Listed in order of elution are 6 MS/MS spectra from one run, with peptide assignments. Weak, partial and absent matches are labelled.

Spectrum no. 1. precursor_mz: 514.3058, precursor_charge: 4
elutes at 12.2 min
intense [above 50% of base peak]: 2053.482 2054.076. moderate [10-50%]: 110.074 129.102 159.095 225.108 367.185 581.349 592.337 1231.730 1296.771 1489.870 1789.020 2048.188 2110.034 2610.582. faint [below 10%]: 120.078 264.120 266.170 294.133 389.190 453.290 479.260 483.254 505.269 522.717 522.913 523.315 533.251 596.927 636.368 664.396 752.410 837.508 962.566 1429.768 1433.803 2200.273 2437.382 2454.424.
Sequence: KVPQQILQGLVDVRIPHN
ID confidence: 60%
Competing matches: none found
Peak labels:
ion	m/z
imm. H	110.074
y3	367.185
b4	453.290
b5	581.349
y5	636.368

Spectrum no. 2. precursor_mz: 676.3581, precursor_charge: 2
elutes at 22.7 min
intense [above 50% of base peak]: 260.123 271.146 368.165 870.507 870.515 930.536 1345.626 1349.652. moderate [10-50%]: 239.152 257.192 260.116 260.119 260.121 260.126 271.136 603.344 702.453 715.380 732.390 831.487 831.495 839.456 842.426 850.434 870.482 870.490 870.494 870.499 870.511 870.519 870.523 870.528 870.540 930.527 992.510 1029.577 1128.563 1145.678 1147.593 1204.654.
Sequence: GFYNPAVSRIVE
ID confidence: 99%
Competing matches: none found
Chemical formula: C62H94N16O18; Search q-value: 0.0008
Peak labels:
ion	m/z
b3	368.165
y5	603.344
y8	870.507
b9	992.510
y10	1147.593
b11	1204.654

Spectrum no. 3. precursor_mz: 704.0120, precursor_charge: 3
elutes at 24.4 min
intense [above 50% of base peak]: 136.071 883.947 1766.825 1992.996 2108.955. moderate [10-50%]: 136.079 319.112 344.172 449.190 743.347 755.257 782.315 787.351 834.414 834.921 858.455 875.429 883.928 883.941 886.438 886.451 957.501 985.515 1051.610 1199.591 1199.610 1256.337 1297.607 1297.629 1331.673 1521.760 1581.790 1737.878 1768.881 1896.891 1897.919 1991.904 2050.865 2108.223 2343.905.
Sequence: RTPEVTCVVVDVSHEDPEV
ID confidence: 90%
Competing matches: none found
Chemical formula: C89H144N24O33S; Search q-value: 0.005
Peak labels:
ion	m/z
y3	344.172
b7	787.351
a8	858.455
b16-17^2	875.429
b16^2	883.928
b8	886.451
b9	985.515
b11	1199.610
b16	1766.825
b18	1992.996

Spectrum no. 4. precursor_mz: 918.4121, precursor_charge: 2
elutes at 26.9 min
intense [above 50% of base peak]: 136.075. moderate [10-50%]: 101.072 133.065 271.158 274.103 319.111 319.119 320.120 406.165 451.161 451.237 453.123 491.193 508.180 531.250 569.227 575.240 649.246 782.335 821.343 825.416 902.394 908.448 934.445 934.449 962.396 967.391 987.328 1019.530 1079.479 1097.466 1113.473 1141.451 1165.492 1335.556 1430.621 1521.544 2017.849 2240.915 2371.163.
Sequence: EKDEDGFLYVAYSGEN
ID confidence: 90%
Competing matches: none found
Chemical formula: C81H114N18O31; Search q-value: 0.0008
Peak labels:
ion	m/z
y1	133.065
imm. Y	136.075
internal-SGE	274.103
y3	319.119
y4	406.165
y5	569.227
b7	821.343
y8	902.394
b8	934.445
b9-18	1079.479
b9	1097.466
b12	1430.621

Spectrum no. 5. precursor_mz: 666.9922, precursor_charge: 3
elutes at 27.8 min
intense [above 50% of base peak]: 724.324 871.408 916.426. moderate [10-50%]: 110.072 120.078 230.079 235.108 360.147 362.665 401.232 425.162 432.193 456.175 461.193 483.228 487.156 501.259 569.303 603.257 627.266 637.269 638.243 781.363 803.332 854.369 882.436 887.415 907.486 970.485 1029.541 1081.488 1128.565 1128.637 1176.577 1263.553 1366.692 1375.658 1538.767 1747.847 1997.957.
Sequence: FTDHGSTGILVFPNEDLH
ID confidence: 90%
Competing matches: none found
Chemical formula: C90H131N23O29; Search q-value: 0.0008
Peak labels:
ion	m/z
imm. H	110.072
imm. F	120.078
y6^2	362.665
internal-PNED	456.175
y5	627.266
y6	724.324
b8	803.332
y7-17	854.369
y7	871.408
b9	916.426
y8	970.485
b10	1029.541
b11	1128.565

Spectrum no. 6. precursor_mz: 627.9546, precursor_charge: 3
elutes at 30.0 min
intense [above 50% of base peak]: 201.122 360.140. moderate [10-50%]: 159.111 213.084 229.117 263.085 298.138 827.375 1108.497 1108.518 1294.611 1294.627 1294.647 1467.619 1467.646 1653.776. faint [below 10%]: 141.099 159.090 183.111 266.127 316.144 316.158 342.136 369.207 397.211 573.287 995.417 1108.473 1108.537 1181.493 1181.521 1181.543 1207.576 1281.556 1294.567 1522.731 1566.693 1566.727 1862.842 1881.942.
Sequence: DLSVWDYAHQHGIPDE
ID confidence: 90%
Competing matches: none found
Chemical formula: C84H116N22O28; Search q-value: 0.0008
Peak labels:
ion	m/z
imm. W	159.090
a2	201.122
internal-PD	213.084
b2	229.117
y2	263.085
internal-HQ	266.127
b3-18	298.138
b3	316.144
y3-18	342.136
y3	360.140
b4-18	397.211
y14^2	827.375
y11	1281.556
y12	1467.619
b13	1522.731
y13	1566.693
y14	1653.776

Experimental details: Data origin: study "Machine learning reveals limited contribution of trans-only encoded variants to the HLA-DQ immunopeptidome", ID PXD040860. Origin (species): Homo sapiens. Experimental condition: run type: fraction series; strain: IHW09075; material: HLA-homozygous B lymphoblastoid cells; medium: RPMI with 15% fetal bovine serum and sodium pyruvate; extract: HLA-DQ-bound peptides (SPVL3 antibody affinity eluate); fraction: RP-HPLC fraction 22. Protease treatment was omitted before the peptides were measured. Spectrometer: TripleTOF 5600.